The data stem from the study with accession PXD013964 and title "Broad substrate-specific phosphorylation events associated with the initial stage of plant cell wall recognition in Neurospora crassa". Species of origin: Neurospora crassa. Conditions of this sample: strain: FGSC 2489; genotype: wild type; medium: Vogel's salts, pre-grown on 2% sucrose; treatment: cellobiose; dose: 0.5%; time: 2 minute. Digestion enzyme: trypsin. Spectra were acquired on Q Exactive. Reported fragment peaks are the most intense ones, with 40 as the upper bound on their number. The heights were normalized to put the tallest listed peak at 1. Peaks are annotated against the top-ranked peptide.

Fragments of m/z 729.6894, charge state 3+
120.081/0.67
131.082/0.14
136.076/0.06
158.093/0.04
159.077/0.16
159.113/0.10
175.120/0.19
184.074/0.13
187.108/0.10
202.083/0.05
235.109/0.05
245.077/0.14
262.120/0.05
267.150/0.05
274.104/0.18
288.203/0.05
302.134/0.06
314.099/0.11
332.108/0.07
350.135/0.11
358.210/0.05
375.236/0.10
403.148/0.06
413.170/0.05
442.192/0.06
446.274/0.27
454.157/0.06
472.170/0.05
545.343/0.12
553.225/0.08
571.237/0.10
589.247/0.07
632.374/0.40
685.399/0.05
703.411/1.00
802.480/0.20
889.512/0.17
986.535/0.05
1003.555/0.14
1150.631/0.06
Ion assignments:
120.081  imm F
131.082  a2
158.093  y1-NH3
159.077  b2
159.113  int SV-CO
175.120  y1
184.074  int NS-H2O
187.108  int SV
202.083  int NS
245.077  int DE
262.120  int FN
274.104  b3
288.203  y2
302.134  int VSD
314.099  int DES-H2O
332.108  int DES
350.135  int SDF
358.210  y3-NH3
375.236  y3
403.148  b4
446.274  y4
472.170  b5-H2O
545.343  y5
571.237  b6-H2O
589.247  b6
632.374  y6
685.399  y7-H2O
703.411  y7
802.480  y8
889.512  y9
986.535  y10-NH3
1003.555  y10
1150.631  y11
Candidates, best first: {"SADESVVSDFFNSVASVASLR": "99%"}
Modifications: none; Formula: C94H147N25O35; Error: -1.3 ppm; Explained intensity: 93%; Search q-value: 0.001; Organism: Neurospora crassa; Observed mass: 2186.046 Da; Order not fixed by the main ion series: S1-A2, S5-V6, V7-F10